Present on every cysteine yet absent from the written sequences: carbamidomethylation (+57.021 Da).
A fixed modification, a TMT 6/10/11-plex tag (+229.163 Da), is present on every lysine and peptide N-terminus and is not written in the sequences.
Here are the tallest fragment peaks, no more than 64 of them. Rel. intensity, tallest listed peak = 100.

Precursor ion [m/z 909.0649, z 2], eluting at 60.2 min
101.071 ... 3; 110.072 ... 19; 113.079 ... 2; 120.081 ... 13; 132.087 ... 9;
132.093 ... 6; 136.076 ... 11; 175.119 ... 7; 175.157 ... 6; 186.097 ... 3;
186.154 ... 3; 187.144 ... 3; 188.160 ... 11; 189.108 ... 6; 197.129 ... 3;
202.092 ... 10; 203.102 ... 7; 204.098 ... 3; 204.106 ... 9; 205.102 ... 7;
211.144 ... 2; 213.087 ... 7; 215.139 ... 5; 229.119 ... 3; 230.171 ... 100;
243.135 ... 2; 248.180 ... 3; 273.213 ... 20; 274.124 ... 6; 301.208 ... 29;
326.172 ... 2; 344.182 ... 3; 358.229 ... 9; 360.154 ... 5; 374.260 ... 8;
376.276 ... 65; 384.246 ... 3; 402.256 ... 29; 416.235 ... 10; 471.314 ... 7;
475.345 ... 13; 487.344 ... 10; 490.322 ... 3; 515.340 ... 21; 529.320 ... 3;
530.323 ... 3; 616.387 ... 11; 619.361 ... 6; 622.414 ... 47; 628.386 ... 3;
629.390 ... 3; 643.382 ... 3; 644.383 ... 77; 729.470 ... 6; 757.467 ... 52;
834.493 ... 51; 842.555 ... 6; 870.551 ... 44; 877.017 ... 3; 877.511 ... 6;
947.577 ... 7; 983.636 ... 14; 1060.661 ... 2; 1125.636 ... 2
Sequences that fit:
#1 ATLEILIPDFVK (0.99)
Mods: only the fixed ones
Formula: C81[13C]8H147N15[15N]2O22
Precursor error: +2.0 ppm
Share of listed intensity explained: 78%
Backbone bonds with an ion: 10 of 11
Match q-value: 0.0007
From protein: Microprocessor complex subunit DGCR8 (Dgcr8, Q9EQM6)
Location: 571-582
Observed mass: 1816.115 Da
Residues the ladder does not order: P8-D9
Marked peaks: 120.08 (immonium F), 187.14 (int. TL-CO), 197.13 (int. TL-H2O), 211.14 (int. IP), 213.09 (int. PD), 215.14 (int. TL), 230.17 (whole tag), 243.14 (int. LE), 273.21 (a1), 301.21 (b1), 326.17 (int. IPD), 344.18 (int. TLE), 360.15 (int. PDF), 374.26 (a2), 376.28 (y1), 384.25 (b2-H2O), 402.26 (b2), 475.35 (y2), 487.34 (a3), 515.34 (b3), 616.39 (a4), 622.41 (y3), 643.38 (y9-NH3++), 644.38 (b4), 729.47 (a5), 757.47 (b5), 834.49 (y5), 842.56 (a6), 870.55 (b6), 947.58 (y6), 983.64 (b7), 1060.66 (y7)

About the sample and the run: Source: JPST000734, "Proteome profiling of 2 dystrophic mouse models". This sample is of Mus musculus origin. Sample conditions: strain: C57BL/6 background; material: tibialis anterior muscle; health: mixed: healthy and Duchenne muscular dystrophy models; multiplexed genotypes: wild type, mdx, mdx52 (3 mice each); fraction: IEF fraction 40. Proteins were cut into peptides with trypsin. Spectra were recorded on Q Exactive using HCD fragmentation.